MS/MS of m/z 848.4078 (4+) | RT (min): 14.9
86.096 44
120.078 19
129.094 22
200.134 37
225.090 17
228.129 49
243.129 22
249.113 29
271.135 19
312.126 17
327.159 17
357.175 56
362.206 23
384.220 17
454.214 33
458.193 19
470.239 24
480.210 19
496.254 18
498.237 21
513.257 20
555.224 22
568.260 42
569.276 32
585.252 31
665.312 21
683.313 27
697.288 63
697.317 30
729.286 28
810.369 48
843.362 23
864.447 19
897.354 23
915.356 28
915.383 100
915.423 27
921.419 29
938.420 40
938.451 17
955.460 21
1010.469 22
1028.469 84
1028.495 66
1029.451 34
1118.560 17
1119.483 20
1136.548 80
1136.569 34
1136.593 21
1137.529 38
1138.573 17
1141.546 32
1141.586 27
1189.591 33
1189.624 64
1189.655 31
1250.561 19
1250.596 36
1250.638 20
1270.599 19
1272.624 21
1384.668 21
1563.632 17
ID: SVSSHSGSADLLENLGVNIEMNPTQLENC(+57.02)FK (0.90)
Modifications: carbamidomethylation on C29; Calculated monoisotopic mass: 3389.5868 Da; Precursor error: +4.5 ppm; Backbone bonds with an ion: 14 of 30; Protein: Anthranilate phosphoribosyltransferase (trpD, P56737); Position in protein: 112-142; Species: Helicobacter pylori; Observed mass: 3389.602 Da; Residues whose order the peaks leave open: S1-H5, G7-D10, L15-M21, P23-T24, C29-K31
Peak identities: [(86.096, "Imm-L/I"), (454.214, "y3"), (458.193, "b10²⁺"), (470.239, "a5"), (498.237, "b5"), (568.260, "y4"), (585.252, "b6"), (697.288, "y5"), (810.369, "y6"), (897.354, "b10-H2O"), (915.383, "b10"), (921.419, "y7-NH3"), (938.451, "y7"), (1010.469, "b11-H2O"), (1028.469, "b11"), (1136.548, "y9"), (1141.546, "b12"), (1250.596, "y10"), (1270.599, "b13"), (1384.668, "b14")]

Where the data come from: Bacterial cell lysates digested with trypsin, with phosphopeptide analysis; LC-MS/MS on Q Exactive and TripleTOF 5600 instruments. Sample conditions: organism: Helicobacter pylori. Proteins were cut into peptides with trypsin.